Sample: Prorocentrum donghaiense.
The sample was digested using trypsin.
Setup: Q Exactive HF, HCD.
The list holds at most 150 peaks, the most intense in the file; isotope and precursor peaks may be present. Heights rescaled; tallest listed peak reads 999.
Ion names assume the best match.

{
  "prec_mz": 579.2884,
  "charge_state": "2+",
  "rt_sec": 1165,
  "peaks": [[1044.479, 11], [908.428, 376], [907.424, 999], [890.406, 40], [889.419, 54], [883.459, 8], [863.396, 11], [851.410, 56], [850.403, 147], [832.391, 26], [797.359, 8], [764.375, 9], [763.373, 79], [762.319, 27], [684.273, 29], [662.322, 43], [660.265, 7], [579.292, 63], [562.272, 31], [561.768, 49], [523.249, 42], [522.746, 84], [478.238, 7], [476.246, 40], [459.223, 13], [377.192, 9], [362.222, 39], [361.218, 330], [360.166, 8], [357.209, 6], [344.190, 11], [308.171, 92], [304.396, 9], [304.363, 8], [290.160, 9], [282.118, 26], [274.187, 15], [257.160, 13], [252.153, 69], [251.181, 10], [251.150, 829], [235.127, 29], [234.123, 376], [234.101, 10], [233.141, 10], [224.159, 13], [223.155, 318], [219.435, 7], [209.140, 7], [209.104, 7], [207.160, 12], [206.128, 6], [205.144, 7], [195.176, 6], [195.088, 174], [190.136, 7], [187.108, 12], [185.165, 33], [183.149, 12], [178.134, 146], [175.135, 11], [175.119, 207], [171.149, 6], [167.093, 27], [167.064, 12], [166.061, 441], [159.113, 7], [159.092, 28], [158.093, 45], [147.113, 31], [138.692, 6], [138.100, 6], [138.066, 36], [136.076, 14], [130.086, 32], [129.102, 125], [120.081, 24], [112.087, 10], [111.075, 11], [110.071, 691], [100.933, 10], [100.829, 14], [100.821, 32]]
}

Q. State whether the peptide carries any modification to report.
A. No, none.

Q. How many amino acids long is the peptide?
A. 10 amino acid residues.

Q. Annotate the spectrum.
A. 907.424 is y8 | 251.150 is b2 | 110.071 is H immonium | 908.428 is y8 M+1 | 361.218 is y3 | 223.155 is a2 | 175.119 is y1 | 195.088 is int(HG) | 850.403 is y7 | 308.171 is b3 | 522.746 is y9(2+) | 763.373 is y6 | 252.153 is b2 M+1 | 851.410 is y7 M+1 | 889.419 is y8-H2O | 158.093 is y1-NH3 | 662.322 is y5 | 523.249 is y9(2+) M+1 | 476.246 is y4 | 890.406 is y8-NH3 | 362.222 is y3 M+1 | 159.092 is W immonium | 167.093 is int(HG-CO) | 282.118 is int(HGS) | 832.391 is y7-H2O | 274.187 is y2 | 257.160 is y2-NH3 | 224.159 is a2 M+1 | 459.223 is y4-NH3 | 187.108 is int(SV) | 1044.479 is y9 | 344.190 is y3-NH3 | 111.075 is H immonium M+1 | 233.141 is b2-H2O | 112.087 is R-NH3 immonium | 764.375 is y6 M+1 | 290.160 is b3-H2O | 377.192 is b4-H2O | 797.359 is b7 | 159.113 is int(SV-CO) | 478.238 is b5-H2O

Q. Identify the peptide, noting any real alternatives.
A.
#1 LHGSTWDSVR: 0.99

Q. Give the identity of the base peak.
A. Peak m/z 907.424 -> y8: the last 8 residues (GSTWDSVR), charge 1+.

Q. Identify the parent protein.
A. Poly [ADP-ribose] polymerase (PCOR1329_LOCUS13593, A0ABN9QNU3, Prorocentrum cordatum), residues 617 to 626.

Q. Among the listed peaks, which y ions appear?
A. y1, y2, y3, y4, y5, y6, y7, y8 and y9.